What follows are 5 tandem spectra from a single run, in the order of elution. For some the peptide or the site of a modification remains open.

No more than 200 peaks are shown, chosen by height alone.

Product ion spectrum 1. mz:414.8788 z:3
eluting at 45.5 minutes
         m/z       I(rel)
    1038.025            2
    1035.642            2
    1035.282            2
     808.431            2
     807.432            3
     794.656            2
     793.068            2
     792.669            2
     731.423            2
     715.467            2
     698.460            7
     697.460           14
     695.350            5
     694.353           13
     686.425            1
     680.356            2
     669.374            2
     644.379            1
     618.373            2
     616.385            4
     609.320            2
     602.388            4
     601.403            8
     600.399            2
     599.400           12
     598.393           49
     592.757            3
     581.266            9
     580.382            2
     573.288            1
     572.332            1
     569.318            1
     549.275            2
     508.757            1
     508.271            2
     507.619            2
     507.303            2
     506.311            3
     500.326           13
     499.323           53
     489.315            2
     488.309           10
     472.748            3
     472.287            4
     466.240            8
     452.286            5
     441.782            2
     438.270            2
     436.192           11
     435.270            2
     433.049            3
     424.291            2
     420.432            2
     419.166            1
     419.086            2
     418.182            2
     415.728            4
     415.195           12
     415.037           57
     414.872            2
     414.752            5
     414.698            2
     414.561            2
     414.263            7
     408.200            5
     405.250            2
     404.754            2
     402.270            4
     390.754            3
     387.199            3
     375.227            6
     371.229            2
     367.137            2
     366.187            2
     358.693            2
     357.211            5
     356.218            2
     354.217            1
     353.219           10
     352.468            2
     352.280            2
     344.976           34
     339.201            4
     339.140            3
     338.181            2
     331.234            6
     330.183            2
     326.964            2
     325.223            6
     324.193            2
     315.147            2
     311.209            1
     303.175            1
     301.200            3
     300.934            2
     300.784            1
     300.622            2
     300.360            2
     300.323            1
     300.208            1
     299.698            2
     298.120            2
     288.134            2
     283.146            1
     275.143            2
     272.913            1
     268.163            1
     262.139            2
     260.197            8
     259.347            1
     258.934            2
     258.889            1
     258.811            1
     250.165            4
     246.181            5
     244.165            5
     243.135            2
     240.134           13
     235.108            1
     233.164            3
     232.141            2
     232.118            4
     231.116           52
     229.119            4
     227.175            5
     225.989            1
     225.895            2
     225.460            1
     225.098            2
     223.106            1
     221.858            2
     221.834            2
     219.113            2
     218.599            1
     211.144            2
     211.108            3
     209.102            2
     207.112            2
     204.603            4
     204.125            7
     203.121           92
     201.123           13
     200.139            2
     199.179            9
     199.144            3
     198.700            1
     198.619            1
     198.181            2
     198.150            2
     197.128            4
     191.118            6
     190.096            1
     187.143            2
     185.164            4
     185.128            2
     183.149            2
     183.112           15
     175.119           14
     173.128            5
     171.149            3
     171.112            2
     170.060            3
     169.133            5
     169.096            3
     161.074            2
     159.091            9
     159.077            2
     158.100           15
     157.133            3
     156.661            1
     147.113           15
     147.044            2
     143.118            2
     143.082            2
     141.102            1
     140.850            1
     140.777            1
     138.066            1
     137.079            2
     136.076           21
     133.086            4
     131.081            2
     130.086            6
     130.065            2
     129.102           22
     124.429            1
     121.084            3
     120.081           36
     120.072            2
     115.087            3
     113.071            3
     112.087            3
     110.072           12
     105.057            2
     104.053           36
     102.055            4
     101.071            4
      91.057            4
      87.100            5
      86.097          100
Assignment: PNSHILDQYR, probability 75%
Marked peaks:
ion	m/z
Imm-L/I	86.097
Imm-L/I iso1	87.100
Imm-Q	101.071
Imm-H	110.072
Imm-R-NH3	112.087
Imm-Y	136.076
Imm-Y iso1	137.079
y1	175.119
b4^2	218.599
b5^2	275.143
y2	338.181
int(NSH)	339.140
a4	408.200
b4-H2O	418.182
b4-NH3	419.166
b4	436.192
y3	466.240
y7^2	472.748
b5	549.275
y9^2	573.288
y4	581.266
y5	694.353
y5 iso1	695.350
y6	807.432
y6 iso1	808.431

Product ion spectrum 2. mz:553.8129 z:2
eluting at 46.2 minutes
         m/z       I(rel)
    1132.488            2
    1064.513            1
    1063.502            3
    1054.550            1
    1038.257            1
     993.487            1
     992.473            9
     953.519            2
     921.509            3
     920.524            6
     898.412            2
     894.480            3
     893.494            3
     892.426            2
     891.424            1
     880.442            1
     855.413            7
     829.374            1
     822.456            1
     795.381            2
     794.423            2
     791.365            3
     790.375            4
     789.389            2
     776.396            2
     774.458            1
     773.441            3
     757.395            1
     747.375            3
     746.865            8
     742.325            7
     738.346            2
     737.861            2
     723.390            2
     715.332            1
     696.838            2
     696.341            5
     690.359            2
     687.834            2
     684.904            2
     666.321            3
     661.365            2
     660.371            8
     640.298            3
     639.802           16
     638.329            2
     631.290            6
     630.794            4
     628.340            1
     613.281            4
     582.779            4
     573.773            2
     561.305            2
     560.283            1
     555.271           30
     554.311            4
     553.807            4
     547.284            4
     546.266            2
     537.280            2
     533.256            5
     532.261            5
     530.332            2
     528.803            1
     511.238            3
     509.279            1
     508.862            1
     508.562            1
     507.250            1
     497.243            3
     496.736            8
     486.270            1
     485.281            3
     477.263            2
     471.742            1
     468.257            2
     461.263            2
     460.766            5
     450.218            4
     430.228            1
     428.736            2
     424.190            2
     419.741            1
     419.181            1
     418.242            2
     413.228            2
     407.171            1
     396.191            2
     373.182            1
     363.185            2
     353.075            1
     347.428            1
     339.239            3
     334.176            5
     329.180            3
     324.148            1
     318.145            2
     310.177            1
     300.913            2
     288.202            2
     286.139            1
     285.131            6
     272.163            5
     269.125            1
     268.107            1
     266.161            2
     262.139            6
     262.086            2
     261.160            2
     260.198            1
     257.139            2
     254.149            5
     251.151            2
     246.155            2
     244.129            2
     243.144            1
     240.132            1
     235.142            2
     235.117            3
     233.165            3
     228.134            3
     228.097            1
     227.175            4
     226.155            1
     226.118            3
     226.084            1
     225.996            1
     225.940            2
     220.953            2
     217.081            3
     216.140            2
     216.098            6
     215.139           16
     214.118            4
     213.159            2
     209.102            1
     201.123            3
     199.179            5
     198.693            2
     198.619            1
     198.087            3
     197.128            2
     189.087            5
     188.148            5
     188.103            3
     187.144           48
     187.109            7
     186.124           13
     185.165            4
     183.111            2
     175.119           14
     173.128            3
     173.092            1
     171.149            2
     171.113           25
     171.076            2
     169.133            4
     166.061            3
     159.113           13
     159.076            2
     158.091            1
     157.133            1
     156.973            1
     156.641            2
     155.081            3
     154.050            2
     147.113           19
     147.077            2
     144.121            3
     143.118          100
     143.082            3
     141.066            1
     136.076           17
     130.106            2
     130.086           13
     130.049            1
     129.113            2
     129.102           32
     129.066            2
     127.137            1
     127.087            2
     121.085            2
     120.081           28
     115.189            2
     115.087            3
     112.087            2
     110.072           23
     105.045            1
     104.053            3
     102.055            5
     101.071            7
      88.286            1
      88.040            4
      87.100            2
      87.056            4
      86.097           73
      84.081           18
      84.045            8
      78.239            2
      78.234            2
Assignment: SVFLLEKDR, probability 50%
Marked peaks:
ion	m/z
Imm-E-H2O	84.045
Imm-K-NH3	84.081
Imm-L/I	86.097
Imm-L/I iso1	87.100
Imm-D	88.040
Imm-E	102.055
Imm-R-NH3	112.087
Imm-F	120.081
Imm-F iso1	121.085
Imm-R	129.113
y1-NH3	158.091
a2	159.113
y1	175.119
b2	187.109
b3	334.176
y3	418.242
y7^2	460.766
y4	547.284
y5	660.371
y6	773.441
y7	920.524

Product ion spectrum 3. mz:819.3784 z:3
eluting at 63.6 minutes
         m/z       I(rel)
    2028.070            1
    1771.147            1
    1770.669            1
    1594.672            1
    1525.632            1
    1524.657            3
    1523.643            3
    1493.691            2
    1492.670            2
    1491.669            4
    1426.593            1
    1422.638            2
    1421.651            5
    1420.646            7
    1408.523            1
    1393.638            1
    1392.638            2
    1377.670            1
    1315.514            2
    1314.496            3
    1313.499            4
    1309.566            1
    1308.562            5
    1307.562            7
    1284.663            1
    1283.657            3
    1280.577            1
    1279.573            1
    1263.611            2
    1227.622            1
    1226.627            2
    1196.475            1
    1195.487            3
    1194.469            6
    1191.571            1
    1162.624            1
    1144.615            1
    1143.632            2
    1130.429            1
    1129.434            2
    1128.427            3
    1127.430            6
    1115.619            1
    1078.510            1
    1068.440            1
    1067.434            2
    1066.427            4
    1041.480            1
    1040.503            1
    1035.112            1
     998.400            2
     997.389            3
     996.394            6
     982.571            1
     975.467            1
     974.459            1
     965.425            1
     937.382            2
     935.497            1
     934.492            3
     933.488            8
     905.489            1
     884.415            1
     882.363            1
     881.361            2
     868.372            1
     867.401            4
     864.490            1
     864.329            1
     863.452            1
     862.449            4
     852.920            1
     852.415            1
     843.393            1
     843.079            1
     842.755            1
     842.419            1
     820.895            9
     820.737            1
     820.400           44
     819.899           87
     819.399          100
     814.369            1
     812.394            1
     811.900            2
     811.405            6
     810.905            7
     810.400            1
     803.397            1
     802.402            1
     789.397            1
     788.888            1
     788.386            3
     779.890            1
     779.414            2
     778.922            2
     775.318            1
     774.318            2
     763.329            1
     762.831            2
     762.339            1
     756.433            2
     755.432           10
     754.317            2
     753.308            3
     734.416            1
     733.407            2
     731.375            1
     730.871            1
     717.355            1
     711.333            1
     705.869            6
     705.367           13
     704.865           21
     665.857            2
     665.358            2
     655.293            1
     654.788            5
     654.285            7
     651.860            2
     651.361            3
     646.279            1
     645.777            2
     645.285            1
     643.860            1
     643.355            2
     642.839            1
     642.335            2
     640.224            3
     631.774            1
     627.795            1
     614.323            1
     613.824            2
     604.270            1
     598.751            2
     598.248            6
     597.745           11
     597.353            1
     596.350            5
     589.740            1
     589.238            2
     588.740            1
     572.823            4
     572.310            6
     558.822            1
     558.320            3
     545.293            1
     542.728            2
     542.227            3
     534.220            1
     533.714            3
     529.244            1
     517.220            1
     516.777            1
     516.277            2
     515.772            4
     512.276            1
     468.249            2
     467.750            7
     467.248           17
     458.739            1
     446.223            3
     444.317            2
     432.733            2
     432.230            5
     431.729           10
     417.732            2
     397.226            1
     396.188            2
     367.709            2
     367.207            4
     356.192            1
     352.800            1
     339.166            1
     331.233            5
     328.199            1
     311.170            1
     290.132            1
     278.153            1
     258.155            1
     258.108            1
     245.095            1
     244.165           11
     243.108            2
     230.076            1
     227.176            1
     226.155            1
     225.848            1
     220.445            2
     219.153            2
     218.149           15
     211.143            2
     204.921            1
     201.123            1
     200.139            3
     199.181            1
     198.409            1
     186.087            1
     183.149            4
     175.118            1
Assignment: RTPLQHEAPLWMDQLCT[-18.0106]GCM[+15.9949]K, probability 85%
Chemical formula: C105H166N30O30S4
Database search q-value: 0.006
Taxon: Homo sapiens
Residues whose order the peaks leave open: R1-T2, P3-Q5, C16-K21
Marked peaks:
ion	m/z
b2	258.155
b6^2	367.207
b6^2 iso1	367.709
b7^2	431.729
b7^2 iso1	432.230
b7^2 iso2	432.733
b8-NH3^2	458.739
b8^2	467.248
b8^2 iso1	467.750
b8^2 iso2	468.249
b9^2	515.772
b9^2 iso1	516.277
b9^2 iso2	516.777
b10^2	572.310
b5	596.350
b5 iso1	597.353
y6	640.224
b11^2	665.358
b11^2 iso1	665.857
b12^2	730.871
b12^2 iso1	731.375
b6	733.407
b6 iso1	734.416
y7	753.308
y7 iso1	754.317
b13^2	788.386
b13^2 iso1	788.888
b13^2 iso2	789.397
b14^2	852.415
b14^2 iso1	852.920
b7	862.449
b7 iso1	863.452
y8-NH3	864.329
y8	881.361
y8 iso1	882.363
a8	905.489
b8	933.488
b8 iso1	934.492
b8 iso2	935.497
y9	996.394
y9 iso1	997.389
y9 iso2	998.400
y10	1127.430
y10 iso1	1128.427
y10 iso2	1129.434
y10 iso3	1130.429
b10	1143.632
y11	1313.499
y11 iso1	1314.496
y12	1426.593
y13	1523.643
y13 iso1	1524.657
y14	1594.672

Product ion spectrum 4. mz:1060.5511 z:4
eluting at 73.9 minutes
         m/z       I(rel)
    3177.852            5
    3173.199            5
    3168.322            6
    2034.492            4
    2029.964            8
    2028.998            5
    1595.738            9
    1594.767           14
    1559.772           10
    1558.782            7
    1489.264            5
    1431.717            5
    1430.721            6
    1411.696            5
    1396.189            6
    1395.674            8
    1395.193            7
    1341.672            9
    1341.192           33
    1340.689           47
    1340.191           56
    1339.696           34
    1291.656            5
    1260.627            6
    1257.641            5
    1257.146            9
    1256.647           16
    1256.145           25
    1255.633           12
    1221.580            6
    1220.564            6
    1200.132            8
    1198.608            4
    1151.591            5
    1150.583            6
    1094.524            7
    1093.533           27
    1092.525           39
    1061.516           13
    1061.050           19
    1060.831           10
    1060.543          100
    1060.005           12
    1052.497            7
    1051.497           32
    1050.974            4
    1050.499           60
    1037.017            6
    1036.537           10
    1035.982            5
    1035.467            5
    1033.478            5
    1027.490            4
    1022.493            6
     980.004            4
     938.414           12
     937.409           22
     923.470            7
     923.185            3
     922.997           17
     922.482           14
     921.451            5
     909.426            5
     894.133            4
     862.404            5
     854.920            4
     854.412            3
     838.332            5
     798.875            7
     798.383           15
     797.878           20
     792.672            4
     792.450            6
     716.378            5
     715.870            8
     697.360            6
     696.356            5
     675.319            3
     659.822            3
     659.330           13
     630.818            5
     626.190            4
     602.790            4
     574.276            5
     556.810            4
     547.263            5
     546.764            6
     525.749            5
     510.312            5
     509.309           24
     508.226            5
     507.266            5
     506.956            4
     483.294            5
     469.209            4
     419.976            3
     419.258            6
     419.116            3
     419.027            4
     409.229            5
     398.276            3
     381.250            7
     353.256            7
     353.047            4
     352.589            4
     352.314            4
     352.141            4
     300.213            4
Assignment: NGPHSNSSGVLPLGLQPAPGLSKPLPSQVWQPSPDTWHPR selected as M+3, probability 85%
Chemical formula: C191H291N55O55
Taxon: Homo sapiens
Residues whose order the peaks leave open: N1-G9, P17-A18, P19-L25, P26-W30, P32-D35, T36-W37, H38-R40
Marked peaks:
ion	m/z
int(LPLG)	381.250
y3	409.229
b10^2	469.209
int(PGLSK)	483.294
int(PLGLQ)	509.309
int(PLGLQ) iso1	510.312
b11^2	525.749
y9^2	546.764
y9^2 iso1	547.263
b12^2	574.276
b13^2	630.818
b14^2	659.330
y5	696.356
y5 iso1	697.360
b15^2	715.870
b9	838.332
y15^2	909.426
b10	937.409
b10 iso1	938.414
a11	1022.493
b11-NH3	1033.478
b11	1050.499
b11 iso1	1051.497
b11 iso2	1052.497
y9	1092.525
y9 iso1	1093.533
y21-NH3^2	1198.608
y10	1220.564
y22^2	1255.633
y22^2 iso1	1256.145
y22^2 iso2	1256.647
y22^2 iso3	1257.146
b13	1260.627
y24^2	1339.696
y24^2 iso1	1340.191
y24^2 iso2	1340.689
y24^2 iso3	1341.192
y25-NH3^2	1395.193
b15	1430.721
b15 iso1	1431.717
b16	1558.782

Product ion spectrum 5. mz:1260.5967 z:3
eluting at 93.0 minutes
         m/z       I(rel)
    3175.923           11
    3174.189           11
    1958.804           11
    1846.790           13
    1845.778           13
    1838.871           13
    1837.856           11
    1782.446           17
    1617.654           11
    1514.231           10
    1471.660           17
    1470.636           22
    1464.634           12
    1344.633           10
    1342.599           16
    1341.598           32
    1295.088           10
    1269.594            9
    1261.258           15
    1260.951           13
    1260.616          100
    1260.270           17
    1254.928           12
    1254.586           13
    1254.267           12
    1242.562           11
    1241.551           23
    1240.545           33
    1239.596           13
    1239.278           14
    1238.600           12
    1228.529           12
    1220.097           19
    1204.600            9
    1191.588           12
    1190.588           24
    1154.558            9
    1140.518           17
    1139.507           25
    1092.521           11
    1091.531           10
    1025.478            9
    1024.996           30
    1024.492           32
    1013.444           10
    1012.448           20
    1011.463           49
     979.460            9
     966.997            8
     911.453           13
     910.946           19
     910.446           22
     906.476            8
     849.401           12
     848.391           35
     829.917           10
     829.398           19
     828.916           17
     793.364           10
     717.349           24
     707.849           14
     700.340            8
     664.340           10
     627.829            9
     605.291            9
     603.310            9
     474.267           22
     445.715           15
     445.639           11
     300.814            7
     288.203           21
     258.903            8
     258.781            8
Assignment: FAEKEELMLVHSLEYIDLM[+15.9949]ETTQYMNEGELR selected as M+2, probability 99%
Chemical formula: C165H257N39O56S3
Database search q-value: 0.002
Taxon: Homo sapiens
Residues whose order the peaks leave open: F1-E5, E6-L9, L13-E14, G28-E29, L30-R31
Marked peaks:
ion	m/z
y2	288.203
y4	474.267
y5	603.310
b5	605.291
b11^2	664.340
y6-NH3	700.340
b12^2	707.849
y6	717.349
b14^2	828.916
b7-H2O	829.398
y7	848.391
y7 iso1	849.401
b15^2	910.446
b15^2 iso1	910.946
b15^2 iso2	911.453
b16^2	966.997
y8	1011.463
b17^2	1024.492
b17^2 iso1	1024.996
b9	1091.531
y9	1139.507
y9 iso1	1140.518
b19^2	1154.558
b10	1190.588
b10 iso1	1191.588
y10	1240.545
y10 iso1	1241.551
y10 iso2	1242.562
prec-NH3^3	1254.267
b21^2	1269.594
y11	1341.598
y11 iso1	1342.599
y12	1470.636
y25-NH3^2	1514.231
y13	1617.654
y15	1845.778
y15 iso1	1846.790

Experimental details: This sample is of Homo sapiens origin. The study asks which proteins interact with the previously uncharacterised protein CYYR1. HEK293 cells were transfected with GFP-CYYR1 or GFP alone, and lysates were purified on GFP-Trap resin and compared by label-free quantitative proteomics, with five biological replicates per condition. Proteins were subjected to digestion with trypsin. For these measurements the instrument was Q Exactive HF-X and fragmentation was done by HCD.